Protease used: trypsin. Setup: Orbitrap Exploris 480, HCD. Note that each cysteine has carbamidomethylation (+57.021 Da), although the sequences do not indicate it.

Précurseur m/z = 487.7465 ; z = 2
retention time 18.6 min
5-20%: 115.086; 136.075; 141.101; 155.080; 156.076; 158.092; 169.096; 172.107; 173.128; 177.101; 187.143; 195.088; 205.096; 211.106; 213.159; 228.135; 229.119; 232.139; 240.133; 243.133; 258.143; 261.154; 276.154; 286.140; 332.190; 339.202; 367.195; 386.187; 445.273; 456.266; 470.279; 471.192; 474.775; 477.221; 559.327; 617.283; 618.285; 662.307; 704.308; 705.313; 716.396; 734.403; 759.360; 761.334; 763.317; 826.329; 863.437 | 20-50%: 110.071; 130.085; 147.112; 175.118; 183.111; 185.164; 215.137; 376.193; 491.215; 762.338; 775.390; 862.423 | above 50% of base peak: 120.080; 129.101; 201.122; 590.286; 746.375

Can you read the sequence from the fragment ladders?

Taking the precursor at m/z 487.7465 with its charge of 2+, we get a neutral mass of 973.478 Da.

The y series is read from the C-terminus and starts from water plus a proton (19.018):
y1 175.118: +156.100 = R
y2 232.139: +57.021 = G
y4 376.193: +144.054 = possibly G + S (order not shown)
y5 491.215: +115.022 = D
y6 590.286: +99.071 = V
y? 746.375: +156.089 = possibly R, or G + V (order not shown)
Remainder from the last y ion to MH+: 228.11 = possibly D + L/I, or E + V, or M + P (order not shown)

We read the b series from the N-terminus, starting from a proton (1.007):
b2 229.119: +228.112 = possibly D + L/I, or E + V, or M + P (order not shown)
b3 286.140: +57.021 = G

From b 286.140, y 590.286 and the neutral mass: 99.07 = V

Putting the steps together: (228.112 Da)GVVD(144.054 Da)GR. This is not a full sequence.

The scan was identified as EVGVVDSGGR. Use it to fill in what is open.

EV weighs 228.111, for the gap of 228.112.
SG weighs 144.053, for the gap of 144.054.
Its calculated mass is 973.483 Da, and the precursor gives 973.478.

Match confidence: 99%
Fragment matches: 201.122 [a2+], 590.286 [y6+], 746.375 [y8+], 376.193 [y4+], 175.118 [y1+], 491.215 [y5+], 258.143 [a3+], 211.106 [b2-H2O+], 232.139 [y2+], 158.092 [y1-NH3+], 286.140 [b3+], 229.119 [b2+], 367.195 [b4-H2O+]